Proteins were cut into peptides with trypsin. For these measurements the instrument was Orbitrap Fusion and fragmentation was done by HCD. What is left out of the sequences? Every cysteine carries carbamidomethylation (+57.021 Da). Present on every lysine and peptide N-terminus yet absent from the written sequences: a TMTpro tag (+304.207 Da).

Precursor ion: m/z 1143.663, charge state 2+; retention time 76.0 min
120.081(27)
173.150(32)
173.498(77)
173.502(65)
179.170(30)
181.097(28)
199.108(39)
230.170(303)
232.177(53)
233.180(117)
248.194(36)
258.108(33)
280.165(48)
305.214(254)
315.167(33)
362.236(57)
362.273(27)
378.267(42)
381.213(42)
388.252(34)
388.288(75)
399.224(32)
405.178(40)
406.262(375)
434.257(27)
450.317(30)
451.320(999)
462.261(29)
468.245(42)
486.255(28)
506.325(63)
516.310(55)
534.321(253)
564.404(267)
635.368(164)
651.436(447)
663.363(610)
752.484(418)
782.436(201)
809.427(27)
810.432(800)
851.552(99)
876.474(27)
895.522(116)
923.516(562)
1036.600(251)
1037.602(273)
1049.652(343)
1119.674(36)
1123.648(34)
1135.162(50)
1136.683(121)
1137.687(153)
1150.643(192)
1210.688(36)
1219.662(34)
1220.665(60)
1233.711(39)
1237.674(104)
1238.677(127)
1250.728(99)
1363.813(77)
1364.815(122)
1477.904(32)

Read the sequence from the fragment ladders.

The neutral mass calculated from the precursor m/z 1143.663 and charge 2+ is 2285.311 Da.

y series, C-terminal residue first, counted from water plus a proton (19.018):
y1 451.320: +432.302 = K(+304.21)
y2 564.404: +113.084 = L/I
y3 651.436: +87.032 = S
y4 752.484: +101.048 = T
y5 851.552: +99.068 = V
y7 1049.652: +198.100 = perhaps P + T (order unknown)
y8 1136.683: +87.031 = S
y9 1250.728: +114.045 = N
y10 1363.813: +113.085 = L/I
Subtracting the last y ion from MH+: 922.51 = a gap of unknown composition

Starting from a proton (1.007), the b series reads from the N-terminus:
b1 406.262: +405.255 = T with the terminal +304.21
b2 534.321: +128.059 = Q
b3 663.363: +129.042 = E
b4 810.432: +147.069 = F
b5 923.516: +113.084 = L/I
b6 1036.600: +113.084 = L/I
b7 1150.643: +114.043 = N
b8 1237.674: +87.031 = S

These steps get as far as TQEFLLNS[198.100 Da]VTSLK, leaving the gaps open. L is written for L/I.

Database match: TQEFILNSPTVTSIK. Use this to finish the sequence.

The gap of 198.100 is PT, calculated 198.100.
Whole peptide: calculated 2285.313 Da, measured 2285.311.

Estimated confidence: high
Assignments:
451.32: y1
564.40: y2
651.44: y3
752.48: y4
851.55: y5
1049.65: y7
1136.68: y8
1250.73: y9
1363.81: y10
406.26: b1
534.32: b2
663.36: b3
810.43: b4
923.52: b5
1036.60: b6
1150.64: b7
1237.67: b8
1233.71: y9-NH3
516.31: b2-H2O
1219.66: b8-H2O
378.27: a1
506.33: a2
635.37: a3
782.44: a4
895.52: a5
181.10: int PT-H2O
199.11: int PT
258.11: int QE
315.17: int LNS
399.22: int PTVT
405.18: int QEF
486.26: int PTVTS
120.08: imm(F)
305.21: intact tag
1037.60: b6 M+1
1137.69: y8 M+1
1238.68: b8 M+1
1364.82: y10 M+1